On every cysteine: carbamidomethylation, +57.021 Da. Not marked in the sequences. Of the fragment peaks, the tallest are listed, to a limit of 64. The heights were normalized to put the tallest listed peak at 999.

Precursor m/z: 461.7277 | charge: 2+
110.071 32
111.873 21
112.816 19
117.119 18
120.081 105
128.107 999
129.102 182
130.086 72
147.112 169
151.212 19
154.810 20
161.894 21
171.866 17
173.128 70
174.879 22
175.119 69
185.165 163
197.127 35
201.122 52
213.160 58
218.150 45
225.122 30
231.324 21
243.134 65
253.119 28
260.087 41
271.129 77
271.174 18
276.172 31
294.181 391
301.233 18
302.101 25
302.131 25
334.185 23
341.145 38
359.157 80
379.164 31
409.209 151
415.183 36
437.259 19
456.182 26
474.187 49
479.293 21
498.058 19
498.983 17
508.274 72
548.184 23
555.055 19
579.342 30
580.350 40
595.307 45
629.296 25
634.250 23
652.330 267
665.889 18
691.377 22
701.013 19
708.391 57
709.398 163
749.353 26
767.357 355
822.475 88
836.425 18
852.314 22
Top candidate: (ac)-LDGSVDFK
Est. probability: 99%
Modifications: acetylation on the N-terminus
Intensity explained: 66%
Cleavages seen: 7 of 7
From protein: Fibrinogen gamma chain (FGG, P02679)
Organism: Homo sapiens
Assignments: 147.112 (y1), 294.181 (y2), 409.209 (y3), 508.274 (y4), 595.307 (y5), 652.330 (y6), 767.357 (y7), 271.129 (b2), 415.183 (b4), 129.102 (y1-H2O), 130.086 (y1-NH3), 276.172 (y2-H2O), 749.353 (y7-H2O), 253.119 (b2-H2O), 128.107 (a1), 243.134 (a2), 260.087 (int. DGS), 359.157 (int. DGSV), 120.081 (immonium F)

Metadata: The material is from Homo sapiens. Digestion protease: trypsin. Fragmentation | HCD.